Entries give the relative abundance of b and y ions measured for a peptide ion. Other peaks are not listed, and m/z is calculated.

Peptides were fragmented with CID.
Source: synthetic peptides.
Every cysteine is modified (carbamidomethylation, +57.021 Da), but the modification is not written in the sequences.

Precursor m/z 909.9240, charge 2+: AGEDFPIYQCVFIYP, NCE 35
279.134; 18 y2 | 373.135; 3 b4 | 392.218; 2 y3 | 520.204; 32 b5 | 539.286; 5 y4 | 617.257; 1 b6 | 638.355; 2 y5 | 730.341; 28 b7 | 798.385; 10 y6 | 893.404; 27 b8
926.444; 9 y7 | 1021.463; 24 b9 | 1089.507; 20 y8 | 1181.493; 2 b10 | 1202.591; 1 y9 | 1280.562; 13 b11 | 1299.644; 36 y10 | 1427.630; 16 b12 | 1446.713; 3 y11 | 1540.714; 100 b13
1703.777; 22 b14

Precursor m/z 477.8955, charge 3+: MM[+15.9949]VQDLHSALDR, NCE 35
175.119; 5 y1 | 202.119; 1 y3++ | 279.083; 17 b2 | 281.153; 1 y5++ | 290.146; 1 y2 | 349.683; 10 y6++ | 378.152; 10 b3 | 403.230; 5 y3 | 406.225; 100 y7++ | 436.194; 16 b7++
463.738; 12 y8++ | 474.267; 1 y4 | 506.210; 6 b4 | 515.228; 2 b9++ | 527.767; 21 y9++ | 561.299; 26 y5 | 571.770; 1 b10++ | 577.302; 87 y10++ | 621.237; 41 b5 | 629.284; 9 b11++
650.819; 48 y11++ | 698.358; 3 y6 | 734.321; 2 b6 | 811.442; 1 y7 | 926.469; 2 y8 | 1054.528; 1 y9 | 1153.596; 1 y10

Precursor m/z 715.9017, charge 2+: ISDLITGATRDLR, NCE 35
201.123; 1 b2 | 288.203; 66 y2 | 316.150; 3 b3 | 366.212; 1 y6++ | 394.722; 1 y7++ | 403.230; 1 y3 | 429.234; 3 b4 | 445.246; 1 y8++ | 542.318; 3 b5 | 558.330; 20 y10++
559.331; 1 y4 | 572.304; 1 b11++ | 615.844; 5 y11++ | 643.366; 3 b6 | 659.360; 4 y12++ | 660.379; 6 y5 | 700.388; 2 b7 | 731.416; 1 y6 | 771.425; 4 b8 | 788.437; 1 y7
872.472; 9 b9 | 889.485; 2 y8 | 1002.569; 1 y9 | 1028.573; 2 b10 | 1115.653; 1 y10 | 1143.600; 100 b11 | 1230.680; 1 y11 | 1256.684; 4 b12

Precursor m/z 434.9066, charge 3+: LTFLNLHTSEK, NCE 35
147.113; 1 y1 | 215.139; 9 b2 | 276.155; 1 y2 | 301.151; 1 y5++ | 357.693; 1 y6++ | 362.207; 1 b3 | 363.187; 1 y3 | 414.714; 2 y7++ | 420.242; 1 b7++ | 464.235; 1 y4
470.766; 1 b8++ | 471.256; 5 y8++ | 475.292; 1 b4 | 514.282; 1 b9++ | 544.790; 100 y9++ | 578.803; 1 b10++ | 589.334; 1 b5 | 595.314; 25 y10++ | 601.294; 2 y5 | 702.419; 1 b6
714.378; 1 y6 | 828.421; 1 y7 | 839.477; 1 b7 | 940.525; 1 b8 | 941.505; 1 y8 | 1027.557; 1 b9

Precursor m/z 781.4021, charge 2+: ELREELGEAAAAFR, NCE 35
243.134; 1 b2 | 322.187; 1 y2 | 368.193; 1 y7++ | 393.224; 1 y3 | 399.235; 3 b3 | 414.217; 1 b7++ | 453.246; 1 y9++ | 464.262; 2 y4 | 478.738; 1 b8++ | 514.256; 1 b9++
528.278; 4 b4 | 535.299; 3 y5 | 549.775; 1 b10++ | 582.288; 1 y11++ | 585.293; 1 b11++ | 606.336; 15 y6 | 620.812; 1 b12++ | 657.320; 7 b5 | 660.339; 3 y12++ | 694.346; 1 b13++
716.881; 100 y13++ | 735.378; 3 y7 | 770.404; 1 b6 | 792.400; 10 y8 | 827.426; 3 b7 | 905.484; 15 y9 | 956.468; 9 b8 | 1027.505; 2 b9 | 1034.526; 7 y10 | 1098.543; 3 b10
1163.569; 10 y11 | 1169.580; 4 b11 | 1240.617; 5 b12 | 1319.670; 1 y12 | 1387.685; 4 b13 | 1432.754; 1 y13

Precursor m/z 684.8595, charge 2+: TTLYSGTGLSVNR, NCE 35
203.103; 2 b2 | 289.162; 17 y2 | 316.187; 10 b3 | 323.188; 1 y6++ | 388.230; 18 y3 | 402.222; 1 y8++ | 445.738; 1 y9++ | 475.262; 79 y4 | 479.250; 21 b4 | 527.270; 9 y10++
566.282; 14 b5 | 583.812; 60 y11++ | 588.346; 20 y5 | 623.304; 6 b6 | 634.336; 5 y12++ | 645.368; 54 y6 | 724.351; 8 b7 | 746.416; 20 y7 | 781.373; 5 b8 | 803.437; 65 y8
890.469; 100 y9 | 894.457; 28 b9 | 981.489; 8 b10 | 1053.532; 55 y10 | 1080.557; 5 b11 | 1166.616; 13 y11 | 1194.600; 5 b12

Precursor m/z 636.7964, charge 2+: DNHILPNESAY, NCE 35
182.081; 3 y1 | 230.077; 1 b2 | 253.118; 4 y2 | 297.156; 1 b5++ | 340.150; 5 y3 | 367.136; 1 b3 | 467.225; 2 b8++ | 469.193; 2 y4 | 480.220; 11 b4 | 510.741; 7 b9++
546.259; 100 b10++ | 583.236; 1 y5 | 593.304; 82 b5 | 680.289; 86 y6 | 690.357; 2 b6 | 793.373; 6 y7 | 804.400; 3 b7 | 906.457; 1 y8 | 933.442; 16 b8 | 1020.474; 10 b9
1043.516; 1 y9 | 1091.512; 22 b10 | 1157.559; 1 y10

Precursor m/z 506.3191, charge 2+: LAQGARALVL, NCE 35
185.128; 4 b2 | 231.170; 17 y2 | 286.200; 1 y5++ | 299.177; 1 b6++ | 313.187; 4 b3 | 321.719; 1 y6++ | 334.696; 1 b7++ | 344.254; 1 y3 | 370.208; 2 b4 | 391.238; 13 b8++
414.259; 25 y8++ | 415.292; 2 y4 | 440.772; 100 b9++ | 449.777; 2 y9++ | 571.393; 3 y5 | 597.347; 4 b6 | 642.430; 2 y6 | 668.384; 3 b7 | 699.451; 15 y7 | 781.468; 38 b8
827.510; 5 y8 | 880.536; 13 b9 | 898.547; 1 y9

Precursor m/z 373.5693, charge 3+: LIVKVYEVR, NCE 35
137.597; 1 y2++ | 175.119; 2 y1 | 202.119; 1 y3++ | 227.175; 55 b2 | 274.187; 11 y2 | 277.207; 1 b5++ | 283.650; 3 y4++ | 326.244; 1 b3 | 333.184; 2 y5++ | 358.739; 2 b6++
397.232; 16 y6++ | 403.230; 6 y3 | 423.260; 2 b7++ | 454.339; 1 b4 | 503.308; 100 y8++ | 553.407; 1 b5 | 566.293; 9 y4 | 665.362; 24 y5 | 716.471; 1 b6 | 793.457; 1 y6
845.513; 1 b7